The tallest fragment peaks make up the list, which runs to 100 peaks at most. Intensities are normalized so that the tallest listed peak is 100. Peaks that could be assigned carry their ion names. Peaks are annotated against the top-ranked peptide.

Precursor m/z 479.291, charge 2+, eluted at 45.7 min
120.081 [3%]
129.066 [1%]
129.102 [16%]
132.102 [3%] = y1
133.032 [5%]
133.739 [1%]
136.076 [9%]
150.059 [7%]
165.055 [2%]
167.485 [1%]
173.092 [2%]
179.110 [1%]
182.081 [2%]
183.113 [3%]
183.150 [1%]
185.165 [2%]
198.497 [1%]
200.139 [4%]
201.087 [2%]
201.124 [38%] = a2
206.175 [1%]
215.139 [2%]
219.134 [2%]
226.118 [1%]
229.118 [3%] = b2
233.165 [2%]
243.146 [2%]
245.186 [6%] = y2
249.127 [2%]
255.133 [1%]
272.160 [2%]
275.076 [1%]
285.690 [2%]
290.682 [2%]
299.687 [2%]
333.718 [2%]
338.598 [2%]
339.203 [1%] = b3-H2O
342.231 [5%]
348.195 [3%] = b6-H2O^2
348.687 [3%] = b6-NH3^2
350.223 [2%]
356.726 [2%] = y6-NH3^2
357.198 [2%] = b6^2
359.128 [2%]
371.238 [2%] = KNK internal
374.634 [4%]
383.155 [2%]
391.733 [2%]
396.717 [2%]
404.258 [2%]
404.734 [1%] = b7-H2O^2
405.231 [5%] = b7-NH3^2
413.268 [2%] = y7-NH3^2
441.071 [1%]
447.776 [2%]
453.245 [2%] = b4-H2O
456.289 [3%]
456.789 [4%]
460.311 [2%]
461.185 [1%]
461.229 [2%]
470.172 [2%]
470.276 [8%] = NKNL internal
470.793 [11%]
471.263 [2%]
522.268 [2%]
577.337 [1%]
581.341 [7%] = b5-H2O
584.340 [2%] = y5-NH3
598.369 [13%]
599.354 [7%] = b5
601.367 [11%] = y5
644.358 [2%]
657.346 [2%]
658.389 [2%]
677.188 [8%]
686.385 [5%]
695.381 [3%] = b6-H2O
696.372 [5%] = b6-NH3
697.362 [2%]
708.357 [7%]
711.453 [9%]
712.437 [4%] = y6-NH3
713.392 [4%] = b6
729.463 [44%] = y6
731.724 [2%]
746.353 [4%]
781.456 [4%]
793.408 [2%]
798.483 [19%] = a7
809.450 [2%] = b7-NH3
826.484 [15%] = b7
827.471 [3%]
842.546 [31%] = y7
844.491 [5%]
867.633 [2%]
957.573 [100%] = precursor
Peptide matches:
- DLKNKNLL (confidence 99%)
Mods: none; Chemical formula: C42H76N12O13; Bonds covered: 6 of 7; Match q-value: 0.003; Source protein: Upstream stimulatory factor 1 (USF1, P22415); Organism: Homo sapiens; Neutral mass: 956.567 Da; Stretches of unproven order: N4-K5

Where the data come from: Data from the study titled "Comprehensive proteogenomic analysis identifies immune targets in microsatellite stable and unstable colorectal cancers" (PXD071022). The sample material stems from Homo sapiens. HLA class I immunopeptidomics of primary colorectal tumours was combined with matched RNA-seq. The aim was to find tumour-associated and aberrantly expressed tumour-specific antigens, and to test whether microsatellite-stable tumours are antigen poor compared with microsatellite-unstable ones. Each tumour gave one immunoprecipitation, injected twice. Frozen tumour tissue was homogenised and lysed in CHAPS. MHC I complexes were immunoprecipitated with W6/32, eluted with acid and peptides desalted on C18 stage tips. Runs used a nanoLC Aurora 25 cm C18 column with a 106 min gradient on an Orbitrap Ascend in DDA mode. Sample details: material: primary tumor tissue (colon); clinical group: colorectal signet ring cell carcinoma; extract: HLA class I peptides (W6/32 immunoprecipitation). Peptides analyzed as is, no protease digest. The measurements were made on Orbitrap Ascend.